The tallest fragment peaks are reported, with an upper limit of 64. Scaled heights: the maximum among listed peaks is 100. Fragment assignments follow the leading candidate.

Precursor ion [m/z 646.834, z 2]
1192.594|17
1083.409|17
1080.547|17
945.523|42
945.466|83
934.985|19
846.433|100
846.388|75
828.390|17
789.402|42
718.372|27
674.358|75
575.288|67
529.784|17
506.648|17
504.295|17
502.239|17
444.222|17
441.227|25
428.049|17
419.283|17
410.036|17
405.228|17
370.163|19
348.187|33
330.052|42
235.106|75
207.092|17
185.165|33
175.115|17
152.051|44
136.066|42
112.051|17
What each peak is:
175.115	y1 +R
575.288	y6
674.358	y7 +V
846.388	y9 +GD
945.466	y10 +V
529.784	y11++ +L
235.106	b2 +YA
348.187	b3 +L
718.372	b7
444.222	y4-NH3
828.390	y9-H2O
Top candidate: YALVGDVGGTNAR 90%
Modifications: none
Formula: C55H89N17O19
Cleavages seen: 6 of 12
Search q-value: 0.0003
Source protein: Glucokinase (glk, P0A6V9)
Precursor neutral mass: 1291.653 Da
Stretches of unproven order: Y1-A2, G5-D6, G8-A12

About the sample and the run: Species: Escherichia coli. Conditions of this sample: extract: phosphopeptide enrichment. Proteolysis was carried out with trypsin. Instrument used: TripleTOF 5600.